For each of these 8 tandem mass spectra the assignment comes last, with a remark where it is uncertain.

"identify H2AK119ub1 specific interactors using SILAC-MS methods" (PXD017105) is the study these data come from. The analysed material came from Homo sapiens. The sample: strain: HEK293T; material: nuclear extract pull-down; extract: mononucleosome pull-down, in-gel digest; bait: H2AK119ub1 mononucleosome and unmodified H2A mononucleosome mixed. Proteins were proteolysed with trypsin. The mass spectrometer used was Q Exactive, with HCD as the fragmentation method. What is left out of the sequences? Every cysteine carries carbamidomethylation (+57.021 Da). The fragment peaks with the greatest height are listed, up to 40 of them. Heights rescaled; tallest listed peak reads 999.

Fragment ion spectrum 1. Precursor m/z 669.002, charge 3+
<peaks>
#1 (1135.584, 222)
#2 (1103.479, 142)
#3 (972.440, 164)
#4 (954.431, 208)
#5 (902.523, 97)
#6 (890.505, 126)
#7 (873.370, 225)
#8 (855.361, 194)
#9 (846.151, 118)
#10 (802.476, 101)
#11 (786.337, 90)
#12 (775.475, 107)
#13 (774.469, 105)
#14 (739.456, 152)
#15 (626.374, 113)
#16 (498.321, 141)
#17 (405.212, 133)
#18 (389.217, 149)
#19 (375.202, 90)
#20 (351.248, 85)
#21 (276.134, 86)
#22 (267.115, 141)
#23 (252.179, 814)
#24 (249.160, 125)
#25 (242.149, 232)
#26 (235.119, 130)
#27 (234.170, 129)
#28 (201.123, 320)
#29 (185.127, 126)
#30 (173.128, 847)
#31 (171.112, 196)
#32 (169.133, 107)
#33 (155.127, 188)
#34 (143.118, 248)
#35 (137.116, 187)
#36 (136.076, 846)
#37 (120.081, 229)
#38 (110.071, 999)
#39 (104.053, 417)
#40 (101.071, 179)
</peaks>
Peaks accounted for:
mz,ion
155.127,y1+ +K[Label:13C(6)15N(2)]
252.179,y2+ +P
351.248,y3+ +V
498.321,y4+ +F
626.374,y5+ +Q
739.456,y6+ +L
902.523,y7+ +Y
201.123,b2+ +SL
786.337,b7+
873.370,b8+ +S
972.440,b9+ +V
1103.479,b10+ +M
137.116,y1-H2O+
234.170,y2-H2O+
855.361,b8-H2O+
954.431,b9-H2O+
173.128,a2+
242.149,internal LQ
276.134,internal QF
375.202,internal QFV
389.217,internal LQF
405.212,internal YLQ
101.071,imm. Q
104.053,imm. M
110.071,imm. H
120.081,imm. F
136.076,imm. Y
Match: SLFAHDDSVMYLQFVPK[Label:13C(6)15N(2)], 99%

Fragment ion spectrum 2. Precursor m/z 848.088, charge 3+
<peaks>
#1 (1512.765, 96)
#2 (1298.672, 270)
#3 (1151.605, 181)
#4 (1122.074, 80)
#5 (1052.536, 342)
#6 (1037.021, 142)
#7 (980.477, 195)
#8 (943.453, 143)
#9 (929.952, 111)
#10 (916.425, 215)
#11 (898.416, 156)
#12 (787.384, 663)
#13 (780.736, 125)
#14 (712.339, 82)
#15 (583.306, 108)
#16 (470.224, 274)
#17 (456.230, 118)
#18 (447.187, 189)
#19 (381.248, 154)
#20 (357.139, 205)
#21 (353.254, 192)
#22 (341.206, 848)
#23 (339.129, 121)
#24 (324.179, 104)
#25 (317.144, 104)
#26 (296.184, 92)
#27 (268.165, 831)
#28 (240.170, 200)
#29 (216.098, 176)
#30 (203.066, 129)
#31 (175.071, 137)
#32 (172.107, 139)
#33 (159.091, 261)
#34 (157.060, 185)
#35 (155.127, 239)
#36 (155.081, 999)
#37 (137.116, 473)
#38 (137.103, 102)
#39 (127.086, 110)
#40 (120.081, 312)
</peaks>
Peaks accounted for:
mz,ion
155.127,y1+ +K[Label:13C(6)15N(2)]
341.206,y2+ +W
456.230,y3+ +D
787.384,y6+ +PSF
916.425,y7+ +E
1052.536,y8+ +K[Label:13C(6)15N(2)]
1151.605,y9+ +V
1298.672,y10+ +F
1512.765,y12+ +DV
929.952,y15++ +NTM
980.477,y16++ +T
1037.021,y17++ +L
1122.074,y19++ +GL
780.736,y20+++ +P
203.066,b2+ +SD
357.139,b4+ +PG
470.224,b5+ +L
583.306,b6+ +L
137.116,y1-H2O+
324.179,y2-NH3+
898.416,y7-H2O+
339.129,b4-H2O+
175.071,a2+
127.086,internal PG-CO
155.081,internal PG
216.098,internal TN
268.165,internal PGL
317.144,internal TNT
381.248,internal PGLL
447.187,internal TMDV
120.081,imm. F
159.091,imm. W
Match: SDPGLLTNTMDVFVK[Label:13C(6)15N(2)]EPSFDWK[Label:13C(6)15N(2)], 99%

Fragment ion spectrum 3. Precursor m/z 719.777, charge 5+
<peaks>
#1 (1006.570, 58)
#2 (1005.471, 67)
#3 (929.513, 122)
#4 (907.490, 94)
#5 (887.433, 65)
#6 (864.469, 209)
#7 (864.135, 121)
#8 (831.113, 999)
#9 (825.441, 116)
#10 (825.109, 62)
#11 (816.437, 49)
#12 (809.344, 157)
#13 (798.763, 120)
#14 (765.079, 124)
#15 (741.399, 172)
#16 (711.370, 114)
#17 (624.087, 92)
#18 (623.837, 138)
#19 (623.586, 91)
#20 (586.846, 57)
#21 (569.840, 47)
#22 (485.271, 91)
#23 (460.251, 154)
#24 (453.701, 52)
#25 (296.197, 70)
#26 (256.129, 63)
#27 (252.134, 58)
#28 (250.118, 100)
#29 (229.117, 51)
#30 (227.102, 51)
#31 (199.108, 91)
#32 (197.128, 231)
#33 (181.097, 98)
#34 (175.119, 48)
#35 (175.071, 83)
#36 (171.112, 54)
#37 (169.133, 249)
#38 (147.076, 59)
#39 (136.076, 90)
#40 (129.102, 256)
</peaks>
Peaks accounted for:
mz,ion
175.119,y1+ +R
460.251,y4+ +PTS
569.840,y10++
741.399,y20+++
765.079,y21+++ +A
798.763,y22+++ +T
831.113,y23+++ +P
864.135,y24+++ +V
929.513,y26+++ +PV
175.071,b2+ +SS
809.344,b7+
453.701,b8++ +P
1005.471,b9+ +V
256.129,b3-H2O+
485.271,b5-H3PO4+
711.370,b7-H3PO4+
907.490,b9-H3PO4+
147.076,a2+
169.133,internal PV-CO
171.112,internal PT-CO
181.097,internal PT-H2O
197.128,internal PV
199.108,internal PT
227.102,internal PE
296.197,internal PVV
864.469,y24+++ isotope
Match: SSVKT[Phospho]PEPVVPTAPELRPSTSTDRPVTPKPTSR, 60% or SS[Phospho]VKTPEPVVPTAPELRPSTSTDRPVTPKPTSR, 15% or S[Phospho]SVKTPEPVVPTAPELRPSTSTDRPVTPKPTSR, 10%

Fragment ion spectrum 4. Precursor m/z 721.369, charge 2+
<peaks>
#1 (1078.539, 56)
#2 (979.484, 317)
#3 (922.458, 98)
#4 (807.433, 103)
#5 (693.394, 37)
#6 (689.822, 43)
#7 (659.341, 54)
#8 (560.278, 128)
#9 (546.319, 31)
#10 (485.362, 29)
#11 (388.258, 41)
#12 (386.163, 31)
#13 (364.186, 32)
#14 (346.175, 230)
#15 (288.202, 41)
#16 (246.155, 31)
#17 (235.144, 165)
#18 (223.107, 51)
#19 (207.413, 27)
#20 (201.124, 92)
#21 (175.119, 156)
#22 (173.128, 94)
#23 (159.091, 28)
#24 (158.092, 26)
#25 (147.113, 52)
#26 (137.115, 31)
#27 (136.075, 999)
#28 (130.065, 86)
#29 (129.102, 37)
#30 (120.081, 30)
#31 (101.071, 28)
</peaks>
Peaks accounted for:
mz,ion
147.113,y1+ +K
388.258,y4+ +GAL
546.319,y6+ +GT
693.394,y7+ +F
807.433,y8+ +N
922.458,y9+ +N[Deamidated]
979.484,y10+ +G
1078.539,y11+ +V
201.124,b2+ +LS
364.186,b3+ +Y
129.102,y1-H2O+
346.175,b3-H2O+
173.128,a2+
120.081,imm. F
136.075,imm. Y
Match: LSYVGN[Deamidated]NFGTGALK, 95%

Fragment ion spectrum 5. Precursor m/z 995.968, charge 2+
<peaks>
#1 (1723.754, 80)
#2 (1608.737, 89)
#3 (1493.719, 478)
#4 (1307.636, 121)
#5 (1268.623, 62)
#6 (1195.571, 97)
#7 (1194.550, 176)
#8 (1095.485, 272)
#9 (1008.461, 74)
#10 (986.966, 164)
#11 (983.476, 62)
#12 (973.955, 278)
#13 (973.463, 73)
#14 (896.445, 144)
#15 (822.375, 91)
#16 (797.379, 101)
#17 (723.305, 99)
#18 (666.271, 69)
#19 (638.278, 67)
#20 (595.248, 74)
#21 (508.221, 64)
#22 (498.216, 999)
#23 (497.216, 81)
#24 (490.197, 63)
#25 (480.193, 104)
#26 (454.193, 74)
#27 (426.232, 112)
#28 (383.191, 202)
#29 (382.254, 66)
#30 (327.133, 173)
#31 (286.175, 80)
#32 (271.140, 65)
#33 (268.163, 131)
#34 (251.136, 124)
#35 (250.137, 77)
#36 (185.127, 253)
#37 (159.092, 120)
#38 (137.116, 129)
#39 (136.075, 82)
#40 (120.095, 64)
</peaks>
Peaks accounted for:
mz,ion
185.127,y1+ +R[Label:13C(6)15N(4)]
508.221,y3+ +YC
595.248,y4+ +S
723.305,y5+ +Q
822.375,y6+ +V
1008.461,y7+ +W
1095.485,y8+ +S
1194.550,y9+ +V
1307.636,y10+ +L
1493.719,y11+ +W
1608.737,y12+ +D
1723.754,y13+ +D
268.163,b2+ +TR[Label:13C(6)15N(4)]
383.191,b3+ +D
498.216,b4+ +D
797.379,b6+ +WL
896.445,b7+ +V
983.476,b8+ +S
1268.623,b10+ +WV
251.136,b2-NH3+
986.966,precursor-H2O++
136.075,imm. Y
159.092,imm. W
Match: TR[Label:13C(6)15N(4)]DDWLVSWVQSYCR[Label:13C(6)15N(4)], 99%

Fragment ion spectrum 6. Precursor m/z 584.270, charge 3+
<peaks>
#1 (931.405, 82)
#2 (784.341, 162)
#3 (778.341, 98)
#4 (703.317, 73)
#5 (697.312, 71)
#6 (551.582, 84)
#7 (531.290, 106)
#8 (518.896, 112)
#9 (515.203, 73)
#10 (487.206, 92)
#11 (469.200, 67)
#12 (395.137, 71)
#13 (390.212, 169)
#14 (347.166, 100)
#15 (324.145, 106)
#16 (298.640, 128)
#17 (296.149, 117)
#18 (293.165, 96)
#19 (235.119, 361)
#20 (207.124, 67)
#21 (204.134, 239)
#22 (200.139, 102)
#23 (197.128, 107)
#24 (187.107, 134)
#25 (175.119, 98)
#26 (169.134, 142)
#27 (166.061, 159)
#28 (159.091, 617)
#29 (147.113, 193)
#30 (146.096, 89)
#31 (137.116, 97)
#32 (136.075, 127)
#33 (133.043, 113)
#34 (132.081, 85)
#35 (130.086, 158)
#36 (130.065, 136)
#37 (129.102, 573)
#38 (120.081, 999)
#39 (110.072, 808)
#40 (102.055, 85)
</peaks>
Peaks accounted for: none
Match: unassigned

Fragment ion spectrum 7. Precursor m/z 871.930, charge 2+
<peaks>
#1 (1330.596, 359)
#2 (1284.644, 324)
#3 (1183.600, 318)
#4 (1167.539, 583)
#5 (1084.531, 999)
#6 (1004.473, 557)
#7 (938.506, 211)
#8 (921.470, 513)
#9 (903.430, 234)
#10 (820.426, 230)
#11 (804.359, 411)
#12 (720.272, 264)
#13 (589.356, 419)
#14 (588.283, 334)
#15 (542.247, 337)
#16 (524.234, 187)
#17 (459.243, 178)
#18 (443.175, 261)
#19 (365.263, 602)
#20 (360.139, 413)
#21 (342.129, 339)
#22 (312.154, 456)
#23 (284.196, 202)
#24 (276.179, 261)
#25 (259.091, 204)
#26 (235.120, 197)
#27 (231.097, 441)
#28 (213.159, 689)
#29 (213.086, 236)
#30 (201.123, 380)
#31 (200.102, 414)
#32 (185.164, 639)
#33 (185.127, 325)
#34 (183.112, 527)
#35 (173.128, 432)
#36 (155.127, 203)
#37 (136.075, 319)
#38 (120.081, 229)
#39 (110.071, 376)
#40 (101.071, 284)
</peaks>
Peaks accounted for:
mz,ion
155.127,y1+ +K[Label:13C(6)15N(2)]
365.263,y3+ +PL
820.426,y7+
921.470,y8+ +T
1084.531,y9+ +Y
1183.600,y10+ +V
1284.644,y11+ +T
201.123,b2+ +VT
183.112,b2-H2O+
312.154,b3-H2O+
542.247,b5-H2O+
173.128,a2+
213.086,internal TE-H2O
231.097,internal TE
235.120,internal HP
259.091,internal EE
342.129,internal TEE-H2O
360.139,internal TEE
110.071,imm. H
136.075,imm. Y
Match: VTEETVYTCTGHPLK[Label:13C(6)15N(2)], 99%

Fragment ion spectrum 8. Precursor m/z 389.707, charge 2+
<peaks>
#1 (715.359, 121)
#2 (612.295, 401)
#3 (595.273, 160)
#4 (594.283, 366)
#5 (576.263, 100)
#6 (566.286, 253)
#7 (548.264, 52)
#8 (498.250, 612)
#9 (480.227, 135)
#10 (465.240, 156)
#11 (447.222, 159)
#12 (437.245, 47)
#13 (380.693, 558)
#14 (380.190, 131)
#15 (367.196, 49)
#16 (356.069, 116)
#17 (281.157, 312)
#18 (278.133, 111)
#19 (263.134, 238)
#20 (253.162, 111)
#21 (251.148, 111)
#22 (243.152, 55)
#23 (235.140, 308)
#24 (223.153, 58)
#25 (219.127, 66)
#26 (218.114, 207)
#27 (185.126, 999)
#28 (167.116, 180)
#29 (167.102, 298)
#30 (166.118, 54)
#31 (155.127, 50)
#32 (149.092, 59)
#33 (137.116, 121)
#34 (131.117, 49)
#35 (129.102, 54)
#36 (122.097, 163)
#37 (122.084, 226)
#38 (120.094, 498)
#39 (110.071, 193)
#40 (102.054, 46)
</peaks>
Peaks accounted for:
mz,ion
185.126,y1+ +R[Label:13C(6)15N(4)]
498.250,y4+ +SPE
612.295,y6+ +GG
281.157,b3+ +R[Label:13C(6)15N(4)]GG
465.240,b5+ +SP
594.283,b6+ +E
167.116,y1-H2O+
253.162,a3+
437.245,a5+
566.286,a6+
102.054,imm. E
Match: R[Label:13C(6)15N(4)]GGSPER[Label:13C(6)15N(4)], 90%